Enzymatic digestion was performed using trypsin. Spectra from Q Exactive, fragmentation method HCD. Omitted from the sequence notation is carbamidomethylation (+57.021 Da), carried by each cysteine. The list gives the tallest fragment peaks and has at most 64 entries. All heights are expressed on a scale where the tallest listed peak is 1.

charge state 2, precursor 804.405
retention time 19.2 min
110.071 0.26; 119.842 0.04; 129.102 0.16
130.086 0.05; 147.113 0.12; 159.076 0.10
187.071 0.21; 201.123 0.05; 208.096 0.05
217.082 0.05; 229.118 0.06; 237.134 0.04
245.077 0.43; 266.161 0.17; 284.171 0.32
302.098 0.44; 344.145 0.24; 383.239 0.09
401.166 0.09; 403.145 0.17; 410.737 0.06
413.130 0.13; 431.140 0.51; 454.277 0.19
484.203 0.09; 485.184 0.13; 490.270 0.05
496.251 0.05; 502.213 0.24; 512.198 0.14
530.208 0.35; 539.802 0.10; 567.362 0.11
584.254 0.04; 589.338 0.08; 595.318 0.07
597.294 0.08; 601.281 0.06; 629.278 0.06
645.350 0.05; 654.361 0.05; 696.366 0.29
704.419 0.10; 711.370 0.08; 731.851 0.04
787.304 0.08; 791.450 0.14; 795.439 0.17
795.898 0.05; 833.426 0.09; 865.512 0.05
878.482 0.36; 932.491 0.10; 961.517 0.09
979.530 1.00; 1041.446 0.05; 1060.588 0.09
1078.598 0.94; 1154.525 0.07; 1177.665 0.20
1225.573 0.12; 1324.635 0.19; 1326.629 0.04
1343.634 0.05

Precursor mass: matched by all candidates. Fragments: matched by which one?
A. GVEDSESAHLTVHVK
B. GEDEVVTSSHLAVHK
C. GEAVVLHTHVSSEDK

GEDEVVTSSHLAVHK (B). How many b and y ions match? 4 for A, 24 for B and 3 for C.

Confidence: 99%
Peak identities:
| m/z | ion |
|---|---|
| 110.071 | H immonium |
| 129.102 | y_1-H2O |
| 130.086 | y_1-NH3 |
| 147.113 | y_1 |
| 159.076 | a_2 |
| 187.071 | b_2 |
| 201.123 | internal VT |
| 217.082 | internal ED-CO |
| 229.118 | internal EV |
| 237.134 | internal VH |
| 245.077 | internal ED |
| 266.161 | y_2-H2O |
| 284.171 | y_2 |
| 302.098 | b_3 |
| 344.145 | internal DEV |
| 383.239 | y_3 |
| 403.145 | a_4 |
| 413.130 | b_4-H2O |
| 431.140 | b_4 |
| 454.277 | y_4 |
| 490.270 | y_9^2+ |
| 502.213 | a_5 |
| 512.198 | b_5-H2O |
| 530.208 | b_5 |
| 539.802 | y_10^2+ |
| 567.362 | y_5 |
| 589.338 | y_11^2+ |
| 601.281 | a_6 |
| 629.278 | b_6 |
| 645.350 | y_12-NH3^2+ |
| 704.419 | y_6 |
| 711.370 | y_13^2+ |
| 791.450 | y_7 |
| 795.898 | precursor-NH3^2+ |
| 878.482 | y_8 |
| 961.517 | y_9-H2O |
| 979.530 | y_9 |
| 1041.446 | b_10 |
| 1060.588 | y_10-H2O |
| 1078.598 | y_10 |
| 1154.525 | b_11 |
| 1177.665 | y_11 |
| 1225.573 | b_12 |
| 1324.635 | b_13 |